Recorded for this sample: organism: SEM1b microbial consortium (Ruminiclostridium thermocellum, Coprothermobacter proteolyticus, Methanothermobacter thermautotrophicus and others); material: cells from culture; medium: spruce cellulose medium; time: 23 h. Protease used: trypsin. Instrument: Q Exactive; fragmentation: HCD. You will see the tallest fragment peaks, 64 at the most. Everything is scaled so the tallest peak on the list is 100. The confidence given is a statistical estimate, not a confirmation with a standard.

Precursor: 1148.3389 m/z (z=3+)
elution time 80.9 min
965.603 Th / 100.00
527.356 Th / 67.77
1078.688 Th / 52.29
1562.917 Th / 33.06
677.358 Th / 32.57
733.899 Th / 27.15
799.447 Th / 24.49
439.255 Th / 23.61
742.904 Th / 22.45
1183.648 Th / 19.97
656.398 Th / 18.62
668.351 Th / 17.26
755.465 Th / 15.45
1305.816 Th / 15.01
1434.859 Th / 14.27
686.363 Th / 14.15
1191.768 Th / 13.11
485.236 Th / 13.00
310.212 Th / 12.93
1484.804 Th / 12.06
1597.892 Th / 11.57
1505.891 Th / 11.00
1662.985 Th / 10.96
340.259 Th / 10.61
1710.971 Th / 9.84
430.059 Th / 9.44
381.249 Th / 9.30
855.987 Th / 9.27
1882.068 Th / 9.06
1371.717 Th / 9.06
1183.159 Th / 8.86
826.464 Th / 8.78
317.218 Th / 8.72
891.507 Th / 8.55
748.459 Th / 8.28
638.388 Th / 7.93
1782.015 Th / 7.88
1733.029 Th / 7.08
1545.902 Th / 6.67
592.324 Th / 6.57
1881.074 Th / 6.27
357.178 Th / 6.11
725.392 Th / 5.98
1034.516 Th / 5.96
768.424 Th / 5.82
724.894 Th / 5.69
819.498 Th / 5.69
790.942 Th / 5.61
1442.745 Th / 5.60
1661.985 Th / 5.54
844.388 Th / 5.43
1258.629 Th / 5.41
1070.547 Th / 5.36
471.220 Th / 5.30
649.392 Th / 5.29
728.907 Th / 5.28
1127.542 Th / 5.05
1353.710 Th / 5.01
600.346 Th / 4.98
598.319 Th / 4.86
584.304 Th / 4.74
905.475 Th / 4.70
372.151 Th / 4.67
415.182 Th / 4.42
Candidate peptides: {"LLIGEDKGPM[Oxidation]LSTLILAVGAENILPIVEPLVAK": "confident, 99%"}
Calculated mass: 3441.9772 Da
Explained intensity: 84%
Backbone bonds with an ion: 20 of 32
Species: Acetivibrio thermocellus
Observed mass: 3441.995 Da
Residues the ladder does not order: G4-G8, P9-M10, S12-T13, P25-I26, P29-L30, V31-K33
Fragment matches:
  310.21 int. PIV
  317.22 y3+
  340.26 b3+
  357.18 int. ENI
  372.15 int. GAEN
  381.25 int. PLVA
  415.18 int. IGED
  439.26 int. PIVE
  527.36 y5+
  592.32 b11++
  638.39 y6-H2O+
  649.39 int. PIVEPL
  656.40 y6+
  677.36 b13-H2O++
  686.36 b13++
  733.90 b14-H2O++
  742.90 b14++
  755.47 y7+
  799.45 b15++
  826.46 b8+
  855.99 b16++
  891.51 b17++
  965.60 y9+
  1070.55 b10+
  1078.69 y10+
  1183.16 b23++
  1183.65 b11+
  1191.77 y11+
  1305.82 y12+
  1353.71 b13-H2O+
  1371.72 b13+
  1434.86 y13+
  1484.80 b14+
  1505.89 y14+
  1545.90 y15-NH3+
  1562.92 y15+
  1597.89 b15+
  1661.99 y16+
  1662.99 y16+ isotope
  1710.97 b16+
  1733.03 y17+
  1782.02 b17+
  1881.07 b18+
  1882.07 b18+ isotope